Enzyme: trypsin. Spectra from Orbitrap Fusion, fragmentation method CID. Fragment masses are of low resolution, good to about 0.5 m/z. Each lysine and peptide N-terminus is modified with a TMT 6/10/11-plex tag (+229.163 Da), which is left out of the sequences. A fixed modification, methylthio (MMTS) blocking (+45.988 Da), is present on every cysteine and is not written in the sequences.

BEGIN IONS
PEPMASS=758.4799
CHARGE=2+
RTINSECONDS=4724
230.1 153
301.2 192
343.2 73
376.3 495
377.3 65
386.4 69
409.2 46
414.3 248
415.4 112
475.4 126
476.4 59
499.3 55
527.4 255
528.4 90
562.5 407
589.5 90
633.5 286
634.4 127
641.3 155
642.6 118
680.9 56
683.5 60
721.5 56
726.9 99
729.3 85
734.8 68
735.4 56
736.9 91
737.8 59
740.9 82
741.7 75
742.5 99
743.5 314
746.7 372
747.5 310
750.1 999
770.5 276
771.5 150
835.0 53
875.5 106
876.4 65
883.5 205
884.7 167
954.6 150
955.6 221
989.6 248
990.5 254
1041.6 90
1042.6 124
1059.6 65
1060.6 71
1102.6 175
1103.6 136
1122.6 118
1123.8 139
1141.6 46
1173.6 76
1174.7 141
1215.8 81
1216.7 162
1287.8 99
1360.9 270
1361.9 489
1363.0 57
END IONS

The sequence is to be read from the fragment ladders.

The neutral mass is 1514.945 Da for the 2+ precursor at m/z 758.4799.

Reading the y ions from the C-terminus, with water plus a proton (19.018) as the start:
y1 376.3: +357.3 = K(+229.16)
y2 475.4: +99.1 = V
y3 562.5: +87.1 = S
y4 633.5: +71.0 = A
y5 746.7: +113.2 = L/I
y6 875.5: +128.8 = E
y7 989.6: +114.1 = N
y8 1102.6: +113.0 = L/I
y9 1215.8: +113.2 = L/I
Whole peptide (MH+) minus the last y ion: 300.2 = A with the terminal +229.16

We read the b series from the N-terminus, starting from a proton (1.007):
b1 301.2: +300.2 = A with the terminal +229.16
b2 414.3: +113.1 = L/I
b3 527.4: +113.1 = L/I
b4 641.3: +113.9 = N
b5 770.5: +129.2 = E
b6 883.5: +113.0 = L/I
b7 954.6: +71.1 = A
b8 1041.6: +87.0 = S
How far from the last b ion to MH+ minus water? 456.3 = possibly K(+229.16) + V (order not shown)

The matching sequence is ALLNELASVK, which has a calculated mass of 1514.944 Da. These steps cannot tell L from I.

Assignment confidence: very high
Marked peaks:
b1+	301.2
y1+	376.3
y1+ isotope	377.3
a2+	386.4
b2+	414.3
y2+	475.4
a3+	499.3
b3+	527.4
b3+ isotope	528.4
y3+	562.5
y4+	633.5
y4+ isotope	634.4
b4+	641.3
a5+	742.5
y5+	746.7
b5+	770.5
b5+ isotope	771.5
y6+	875.5
y6+ isotope	876.4
b6+	883.5
b7+	954.6
y7+	989.6
b8+	1041.6
y8+	1102.6
y8+ isotope	1103.6
b9-H2O+	1122.6
b9-NH3+	1123.8
y9+	1215.8